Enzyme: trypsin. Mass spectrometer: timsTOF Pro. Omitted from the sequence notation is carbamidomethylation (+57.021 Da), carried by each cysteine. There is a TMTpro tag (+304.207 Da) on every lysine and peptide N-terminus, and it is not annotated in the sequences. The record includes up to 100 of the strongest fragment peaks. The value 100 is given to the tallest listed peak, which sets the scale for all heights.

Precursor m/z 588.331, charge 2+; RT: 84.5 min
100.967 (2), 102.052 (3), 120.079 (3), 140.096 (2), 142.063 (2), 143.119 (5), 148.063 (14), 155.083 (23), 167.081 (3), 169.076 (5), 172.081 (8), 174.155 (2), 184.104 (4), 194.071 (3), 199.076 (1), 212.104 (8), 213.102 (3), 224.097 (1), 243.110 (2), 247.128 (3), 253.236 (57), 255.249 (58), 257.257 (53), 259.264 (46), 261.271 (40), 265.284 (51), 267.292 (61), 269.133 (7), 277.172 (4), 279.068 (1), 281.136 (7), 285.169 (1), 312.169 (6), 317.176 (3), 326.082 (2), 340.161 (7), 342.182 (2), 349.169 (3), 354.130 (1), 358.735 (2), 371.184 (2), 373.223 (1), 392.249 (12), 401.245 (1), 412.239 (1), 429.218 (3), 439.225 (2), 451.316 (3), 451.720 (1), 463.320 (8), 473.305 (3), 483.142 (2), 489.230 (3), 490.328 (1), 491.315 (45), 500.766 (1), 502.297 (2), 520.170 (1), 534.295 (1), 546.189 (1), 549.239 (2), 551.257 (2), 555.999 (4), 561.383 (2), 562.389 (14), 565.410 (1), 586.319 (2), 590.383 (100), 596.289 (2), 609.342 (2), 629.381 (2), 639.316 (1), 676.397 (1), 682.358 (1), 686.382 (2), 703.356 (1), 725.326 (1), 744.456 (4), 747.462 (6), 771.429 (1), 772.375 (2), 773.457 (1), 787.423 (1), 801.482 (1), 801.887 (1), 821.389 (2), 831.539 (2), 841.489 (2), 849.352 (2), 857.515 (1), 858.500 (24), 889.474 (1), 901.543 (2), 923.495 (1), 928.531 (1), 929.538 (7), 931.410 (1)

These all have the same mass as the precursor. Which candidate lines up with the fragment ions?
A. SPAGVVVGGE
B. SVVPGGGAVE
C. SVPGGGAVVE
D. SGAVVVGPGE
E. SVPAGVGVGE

Choice B, SVVPGGGAVE. A count of matched b and y ions gives 2 for A, 10 for B, 5 for C, 2 for D and 3 for E.

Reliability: near certain, 99%
Matched peaks: [(590.383, "b3"), (491.315, "b2"), (858.500, "b7"), (562.389, "a3"), (148.063, "y1"), (392.249, "b1"), (212.104, "internal PGG"), (463.320, "a2"), (929.538, "b8"), (340.161, "internal PGGGA"), (744.456, "b5"), (473.305, "b2-H2O"), (247.128, "y2"), (489.230, "y6"), (901.543, "a8"), (243.110, "internal GGGA"), (801.482, "b6")]